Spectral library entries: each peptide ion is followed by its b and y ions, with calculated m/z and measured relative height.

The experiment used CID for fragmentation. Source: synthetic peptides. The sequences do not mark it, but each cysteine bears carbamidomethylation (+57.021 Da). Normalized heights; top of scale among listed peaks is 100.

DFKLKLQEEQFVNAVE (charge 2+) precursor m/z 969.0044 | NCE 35
391.198 2 b3
432.209 6 y4
504.282 11 b4
531.277 6 y5
630.335 2 b10²⁺
632.377 7 b5
678.346 3 y6
703.869 2 b11²⁺
717.367 1 y12²⁺
745.461 12 b6
753.404 8 b12²⁺
773.909 2 y13²⁺
806.404 5 y7
810.425 17 b13²⁺
837.957 16 y14²⁺
845.944 53 b14²⁺
873.519 19 b7
895.478 100 b15²⁺
911.491 40 y15²⁺
935.447 3 y8
1002.562 16 b8
1064.490 3 y9
1131.604 15 b9
1192.548 5 y10
1259.663 18 b10
1305.632 5 y11
1406.731 12 b11
1433.727 5 y12
1505.800 28 b12
1546.811 4 y13
1619.843 1 b13

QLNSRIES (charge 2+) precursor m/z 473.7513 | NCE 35
235.092 16 y2
242.150 19 b2
348.177 14 y3
353.180 13 y6²⁺
356.193 7 b3
409.722 3 y7²⁺
421.230 100 b7²⁺
443.225 13 b4
504.278 13 y4
591.310 20 y5
599.326 6 b5
705.353 52 y6
712.410 17 b6
818.437 7 y7
841.453 2 b7

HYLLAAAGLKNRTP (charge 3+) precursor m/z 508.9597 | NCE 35
187.113 5 y3²⁺
301.130 19 b2
335.190 4 b6²⁺
399.219 1 b8²⁺
414.214 2 b3
428.754 4 y8²⁺
455.761 2 b9²⁺
464.272 7 y9²⁺
487.262 3 y4
499.791 9 y10²⁺
519.808 2 b10²⁺
527.298 2 b4
556.333 10 y11²⁺
598.335 30 b5
612.875 51 y12²⁺
654.880 82 b12²⁺
669.372 12 b6
694.406 100 y13²⁺
728.441 1 y6
856.500 5 y8
927.537 2 y9
998.574 1 y10
1038.609 1 b10

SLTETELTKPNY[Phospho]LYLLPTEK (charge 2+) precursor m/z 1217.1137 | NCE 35
377.203 2 y3
431.214 1 b4
474.256 100 y4
532.261 1 b5
550.795 2 b10²⁺
587.340 32 y5
607.817 2 b11²⁺
661.304 4 b6
700.424 11 y6
715.852 1 y11²⁺
729.332 8 b12²⁺
774.388 5 b7
779.899 2 y12²⁺
785.874 2 b13²⁺
830.423 2 y13²⁺
863.487 15 y7
867.405 4 b14²⁺
875.436 9 b8
886.965 3 y14²⁺
923.947 1 b15²⁺
951.487 2 y15²⁺
976.571 6 y8
1002.010 10 y16²⁺
1003.531 6 b9
1029.016 1 b17²⁺
1066.532 1 y17²⁺
1100.583 2 b10
1117.056 9 y18²⁺
1144.061 1 b19²⁺
1173.598 2 y19²⁺
1333.644 5 y10
1430.697 89 y11
1457.656 3 b12
1558.792 20 y12
1570.740 9 b13
1659.839 16 y13
1733.803 7 b14
1772.923 7 y14
1846.887 20 b15
1959.971 66 b16

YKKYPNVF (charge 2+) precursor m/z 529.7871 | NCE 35
166.086 4 y1
265.155 3 y2
292.166 13 b2
420.261 4 b3
448.255 100 y7²⁺
476.250 13 y4
583.324 9 b4
639.314 5 y5
767.409 13 y6
794.420 2 b6
895.504 4 y7

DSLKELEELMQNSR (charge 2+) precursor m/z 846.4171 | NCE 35
262.151 4 y2
316.150 2 b3
376.194 15 y3
444.245 6 b4
504.252 35 y4
573.288 28 b5
635.293 75 y5
658.824 5 b11²⁺
686.372 28 b6
688.846 47 y11²⁺
715.845 1 b12²⁺
745.388 19 y12²⁺
748.377 53 y6
759.361 2 b13²⁺
788.904 63 y13²⁺
815.415 34 b7
877.420 75 y7
944.457 12 b8
1006.462 85 y8
1057.541 23 b9
1119.546 100 y9
1188.582 18 b10
1248.589 89 y10
1316.640 10 b11
1376.684 9 y11
1430.683 6 b12
1517.715 3 b13

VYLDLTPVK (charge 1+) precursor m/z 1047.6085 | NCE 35
343.234 100 y3
376.223 3 b3
444.282 43 y4
491.250 19 b4
557.366 72 y5
604.334 10 b5
672.393 29 y6
705.382 34 b6
785.477 31 y7
802.435 26 b7
901.503 18 b8
948.540 8 y8

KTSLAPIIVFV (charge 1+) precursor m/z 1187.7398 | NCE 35
501.303 8 b5
598.356 1 b6
687.444 19 y6
711.440 16 b7
758.481 4 y7
824.524 44 b8
923.592 100 b9
1059.645 2 y10
1070.661 70 b10

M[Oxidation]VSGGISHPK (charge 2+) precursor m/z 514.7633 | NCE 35
244.166 17 y2
247.111 22 b2
334.143 11 b3
348.195 2 y7²⁺
381.224 5 y3
391.165 2 b4
391.711 5 y8²⁺
393.184 5 b8²⁺
441.246 2 y9²⁺
448.186 4 b5
468.257 16 y4
561.270 4 b6
581.341 4 y5
638.362 9 y6
648.302 2 b7
695.383 29 y7
782.416 100 y8
785.361 21 b8
881.484 3 y9
882.414 3 b9

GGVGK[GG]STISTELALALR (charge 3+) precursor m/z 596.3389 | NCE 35
175.119 5 y1
214.119 2 b3
271.140 3 b4
272.184 1 y5²⁺
288.203 46 y2
300.659 1 b6²⁺
328.726 4 y6²⁺
359.240 74 y3
393.248 3 y7²⁺
407.725 4 b8²⁺
443.771 7 y8²⁺
451.241 3 b9²⁺
472.324 96 y4
487.287 9 y9²⁺
501.764 10 b10²⁺
513.278 12 b5
543.361 100 y5
566.286 36 b11²⁺
600.310 3 b6
622.828 45 b12²⁺
637.869 5 y12²⁺
656.445 48 y6
658.346 45 b13²⁺
701.358 10 b7
714.888 32 b14²⁺
750.407 34 b15²⁺
758.938 5 y13²⁺
785.488 16 y7
787.449 22 y14²⁺
806.949 15 b16²⁺
814.442 23 b8
836.983 2 y15²⁺
886.536 6 y8
901.474 7 b9
973.568 7 y9
1002.521 2 b10
1131.564 4 b11

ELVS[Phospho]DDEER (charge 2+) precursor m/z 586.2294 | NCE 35
175.119 13 y1
243.134 23 b2
274.619 2 y4²⁺
304.162 26 y2
332.133 4 y5²⁺
342.202 8 b3
415.632 10 y6²⁺
433.204 15 y3
465.166 100 y7²⁺
509.201 10 b4
521.708 18 y8²⁺
548.231 36 y4
624.228 7 b5
663.258 15 y5
739.255 5 b6
830.256 89 y6
868.297 5 b7
929.325 29 y7
997.340 6 b8
1042.409 3 y8

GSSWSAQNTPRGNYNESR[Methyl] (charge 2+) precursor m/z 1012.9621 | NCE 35
405.209 2 y3
505.204 2 b5
519.252 6 y4
553.771 13 y9²⁺
586.776 2 b11²⁺
604.294 11 y10²⁺
615.286 3 b12²⁺
661.316 7 y11²⁺
682.315 8 y5
704.300 4 b7
725.345 9 y12²⁺
760.864 10 y13²⁺
796.358 13 y6
804.380 18 y14²⁺
810.861 2 b15²⁺
818.343 4 b8
853.380 45 y7
875.382 3 b16²⁺
897.419 18 y15²⁺
918.898 9 b17²⁺
919.390 17 b9
940.935 13 y16²⁺
984.451 24 y17²⁺
1106.534 19 y9
1172.544 26 b11
1207.581 7 y10
1229.566 4 b12
1343.609 8 b13
1506.672 5 b14
1520.720 1 y13
1620.715 11 b15
1749.758 100 b16
1836.790 16 b17